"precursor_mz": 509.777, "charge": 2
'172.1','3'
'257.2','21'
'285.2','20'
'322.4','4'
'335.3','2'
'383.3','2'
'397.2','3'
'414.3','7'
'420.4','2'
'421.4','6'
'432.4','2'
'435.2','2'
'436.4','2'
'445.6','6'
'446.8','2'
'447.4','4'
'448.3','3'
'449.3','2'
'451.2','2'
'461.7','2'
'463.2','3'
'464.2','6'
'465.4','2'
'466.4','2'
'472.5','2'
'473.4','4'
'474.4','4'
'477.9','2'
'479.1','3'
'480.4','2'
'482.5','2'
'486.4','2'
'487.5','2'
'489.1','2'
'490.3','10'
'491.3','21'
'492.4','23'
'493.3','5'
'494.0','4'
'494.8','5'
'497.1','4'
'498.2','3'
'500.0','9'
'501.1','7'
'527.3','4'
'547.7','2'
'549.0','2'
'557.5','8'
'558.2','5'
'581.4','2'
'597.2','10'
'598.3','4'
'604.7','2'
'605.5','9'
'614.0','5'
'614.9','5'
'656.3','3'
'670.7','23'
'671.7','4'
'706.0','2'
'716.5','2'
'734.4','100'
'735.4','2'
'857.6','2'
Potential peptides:
- [+57.0215]-NIELAVM[+15.9949]R 85%
- something unlisted 15%
Modified residues: carbamidomethylation on the N-terminus and oxidation on M7; Theoretical neutral mass: 1017.5277 Da; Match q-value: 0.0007; Protein: Proteasome subunit alpha type-7 (Psma7, Q9Z2U0); Species: Mus musculus; Neutral mass: 1017.539 Da; Residues the ladder does not order: M7-R8
Identified fragments: 322.4 -> y2 | 421.4 -> y3 | 492.4 -> y4 | 605.5 -> y5 | 734.4 -> y6 | 172.1 -> b1 | 285.2 -> b2 | 414.3 -> b3 | 257.2 -> a2 | 493.3 -> y4 isotope | 735.4 -> y6 isotope

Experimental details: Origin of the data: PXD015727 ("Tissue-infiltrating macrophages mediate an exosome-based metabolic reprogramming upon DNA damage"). Sample origin: Mus musculus. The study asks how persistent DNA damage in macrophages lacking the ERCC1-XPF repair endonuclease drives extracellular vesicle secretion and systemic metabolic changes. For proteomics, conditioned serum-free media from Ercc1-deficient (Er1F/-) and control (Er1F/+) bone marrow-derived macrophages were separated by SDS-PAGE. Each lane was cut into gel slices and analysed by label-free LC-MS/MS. Sample details: run type: fraction series; material: bone marrow-derived macrophage conditioned medium; medium: serum-free medium; time: 24 hours culture; extract: SDS-PAGE gel slices, in-gel trypsin digest. The digestion used trypsin. MS used: LTQ Orbitrap. Fragments were measured at unit resolution, so match them within 0.5 m/z.